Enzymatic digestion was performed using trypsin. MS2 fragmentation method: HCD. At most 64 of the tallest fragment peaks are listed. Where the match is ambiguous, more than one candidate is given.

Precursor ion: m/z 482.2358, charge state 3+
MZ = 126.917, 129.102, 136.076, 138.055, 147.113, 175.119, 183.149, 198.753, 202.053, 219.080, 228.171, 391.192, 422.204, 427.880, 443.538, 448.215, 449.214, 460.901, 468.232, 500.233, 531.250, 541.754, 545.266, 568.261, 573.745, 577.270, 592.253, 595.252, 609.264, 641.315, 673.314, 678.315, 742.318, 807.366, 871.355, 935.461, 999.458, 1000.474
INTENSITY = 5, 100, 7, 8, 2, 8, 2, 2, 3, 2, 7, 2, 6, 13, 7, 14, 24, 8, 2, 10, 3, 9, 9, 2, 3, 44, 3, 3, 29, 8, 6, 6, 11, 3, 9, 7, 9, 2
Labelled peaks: {"175.12": "y1", "228.17": "b2", "391.19": "y3", "448.22": "y4", "449.21": "y11³⁺", "460.90": "p-CH4SO³⁺", "468.23": "y8-CH4SO²⁺", "500.23": "y8²⁺", "531.25": "y5-CH4SO", "573.75": "y9²⁺", "577.27": "y10-CH4SO²⁺", "595.25": "y5", "609.26": "y10²⁺", "641.32": "y11-CH4SO²⁺", "673.31": "y11²⁺", "742.32": "y6", "807.37": "y7-CH4SO", "871.36": "y7", "935.46": "y8-CH4SO", "999.46": "y8"}
Possible peptides:
* VKAM[Oxidation]KEFM[Oxidation]GSER: 0.99
Mods: oxidation on M4 and oxidation on M8 | Bonds covered: 10 of 11 | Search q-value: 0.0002